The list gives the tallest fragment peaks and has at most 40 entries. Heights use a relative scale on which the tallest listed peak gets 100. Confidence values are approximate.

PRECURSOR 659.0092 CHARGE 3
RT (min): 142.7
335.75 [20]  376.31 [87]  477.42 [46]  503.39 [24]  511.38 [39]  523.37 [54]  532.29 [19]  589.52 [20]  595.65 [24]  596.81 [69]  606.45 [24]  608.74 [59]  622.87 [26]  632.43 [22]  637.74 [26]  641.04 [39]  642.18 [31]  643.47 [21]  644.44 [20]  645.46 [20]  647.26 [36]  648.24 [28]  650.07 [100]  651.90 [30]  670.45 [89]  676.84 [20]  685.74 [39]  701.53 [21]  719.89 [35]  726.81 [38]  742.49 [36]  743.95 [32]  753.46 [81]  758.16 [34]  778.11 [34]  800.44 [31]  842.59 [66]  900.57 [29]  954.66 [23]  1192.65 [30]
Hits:
1. (+229.16)-LC(+57.02)PGDQYEIFM(+15.99)K(+229.16) (near certain, 99%)
Modified residues: a TMT 6/10/11-plex tag on the N-terminus, carbamidomethylation on C2, oxidation on M11 and a TMT 6/10/11-plex tag on K12; Calculated monoisotopic mass: 1973.9997 Da; Explained intensity: 32%; Protein match: Rho family-interacting cell polarization regulator 2 (RIPOR2, Q9Y4F9); Location: 217-228; Taxon: Homo sapiens; Residues the ladder does not order: L1-C2, P3-Q6
Assignments: {"y3++": 335.75, "y1+": 376.31, "b2+": 503.39, "y2+": 523.37, "b7++": 532.29, "b8++": 596.81, "y3+": 670.45, "b10++": 726.81, "b11++": 800.44, "b6+": 900.57, "b8+": 1192.65}

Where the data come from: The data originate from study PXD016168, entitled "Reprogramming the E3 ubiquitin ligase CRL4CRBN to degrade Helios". The sample was taken from Homo sapiens. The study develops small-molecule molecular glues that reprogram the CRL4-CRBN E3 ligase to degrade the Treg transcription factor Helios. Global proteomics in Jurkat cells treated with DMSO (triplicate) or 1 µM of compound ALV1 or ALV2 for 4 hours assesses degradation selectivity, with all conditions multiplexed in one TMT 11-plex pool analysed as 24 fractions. The sample: run type: fraction series; strain: Jurkat; material: cells; health: T-cell acute lymphoblastic leukemia cell line; time: 4 hours; tmt channels: vehicle (DMSO) x3, ALV1 1 µM, ALV2 1 µM; fraction: 17. The peptides come from proteins digested with trypsin. These are CID spectra acquired on Orbitrap Fusion Lumos. The fragment scans are low resolution (about ±0.5 m/z).